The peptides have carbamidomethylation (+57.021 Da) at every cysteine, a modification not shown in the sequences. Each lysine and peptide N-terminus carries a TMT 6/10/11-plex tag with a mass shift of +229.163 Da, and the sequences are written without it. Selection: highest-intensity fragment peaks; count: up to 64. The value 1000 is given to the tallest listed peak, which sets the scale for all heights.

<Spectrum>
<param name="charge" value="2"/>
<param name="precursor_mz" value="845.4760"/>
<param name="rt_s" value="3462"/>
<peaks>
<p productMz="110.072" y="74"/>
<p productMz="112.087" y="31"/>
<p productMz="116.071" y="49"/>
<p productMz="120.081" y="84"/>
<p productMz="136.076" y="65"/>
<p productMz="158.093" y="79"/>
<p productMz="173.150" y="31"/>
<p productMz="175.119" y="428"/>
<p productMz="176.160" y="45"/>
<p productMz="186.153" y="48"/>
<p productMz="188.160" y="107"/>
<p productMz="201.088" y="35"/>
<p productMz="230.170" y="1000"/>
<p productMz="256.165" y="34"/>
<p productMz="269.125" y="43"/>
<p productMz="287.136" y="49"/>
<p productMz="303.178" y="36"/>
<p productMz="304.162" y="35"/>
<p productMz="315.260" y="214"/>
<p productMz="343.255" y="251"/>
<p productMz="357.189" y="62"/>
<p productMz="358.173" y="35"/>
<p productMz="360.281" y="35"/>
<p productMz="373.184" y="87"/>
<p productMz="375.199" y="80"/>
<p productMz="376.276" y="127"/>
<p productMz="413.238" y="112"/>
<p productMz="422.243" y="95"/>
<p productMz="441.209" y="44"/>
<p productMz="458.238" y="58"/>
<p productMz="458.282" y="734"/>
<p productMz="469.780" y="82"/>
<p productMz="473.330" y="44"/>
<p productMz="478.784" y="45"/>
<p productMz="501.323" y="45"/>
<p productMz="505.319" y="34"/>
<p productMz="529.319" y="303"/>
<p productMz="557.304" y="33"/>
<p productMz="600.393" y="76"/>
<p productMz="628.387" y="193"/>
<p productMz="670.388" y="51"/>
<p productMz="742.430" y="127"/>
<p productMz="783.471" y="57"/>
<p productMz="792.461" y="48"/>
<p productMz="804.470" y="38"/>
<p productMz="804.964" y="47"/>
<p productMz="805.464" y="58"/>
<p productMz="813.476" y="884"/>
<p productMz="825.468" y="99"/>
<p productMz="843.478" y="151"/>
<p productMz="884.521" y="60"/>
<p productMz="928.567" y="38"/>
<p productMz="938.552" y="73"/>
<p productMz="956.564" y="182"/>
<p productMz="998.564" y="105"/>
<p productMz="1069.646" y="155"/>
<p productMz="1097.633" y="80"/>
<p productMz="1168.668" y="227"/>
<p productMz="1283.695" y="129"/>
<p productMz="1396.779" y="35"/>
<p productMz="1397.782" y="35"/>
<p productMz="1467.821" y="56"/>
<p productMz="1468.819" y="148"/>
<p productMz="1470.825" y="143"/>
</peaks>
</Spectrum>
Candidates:
1) LDAVNTLLVM(+15.99)AER | confident
Precursor error: +2.4 ppm
Explained intensity: 76%
Backbone bonds with an ion: 11 of 12
Protein match: Myoferlin (Myof, Q69ZN7)
Precursor neutral mass: 1688.937 Da
Order not fixed by the main ion series: V9-M10
Fragment ions: 112.087 (R-NH3 immonium) | 158.093 (y1-NH3) | 175.119 (y1) | 201.088 (int(AE)) | 230.170 (tag ion) | 287.136 (y2-NH3) | 304.162 (y2) | 315.260 (a1) | 343.255 (b1) | 357.189 (y3-H2O) | 358.173 (y3-NH3) | 375.199 (y3) | 458.238 (y4-CH4SO) | 458.282 (b2) | 501.323 (a3) | 529.319 (b3) | 557.304 (y5-CH4SO) | 600.393 (a4) | 628.387 (b4) | 670.388 (y6-CH4SO) | 742.430 (b5) | 783.471 (y7-CH4SO) | 813.476 (precursor-CH4SO 2+) | 825.468 (b6-H2O) | 843.478 (b6) | 884.521 (y8-CH4SO) | 928.567 (a7) | 938.552 (b7-H2O) | 956.564 (b7) | 998.564 (y9-CH4SO) | 1069.646 (b8) | 1097.633 (y10-CH4SO) | 1168.668 (y11-CH4SO) | 1283.695 (y12-CH4SO)

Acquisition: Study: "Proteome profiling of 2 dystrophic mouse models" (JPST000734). Taxon: Mus musculus. Conditions of this sample: strain: C57BL/6 background; material: tibialis anterior muscle; health: mixed: healthy and Duchenne muscular dystrophy models; time: 16 weeks of age; multiplexed genotypes: wild type, mdx, mdx52 (3 mice each); fraction: IEF fraction 35. The protease used was trypsin. Data were collected with HCD fragmentation on Q Exactive.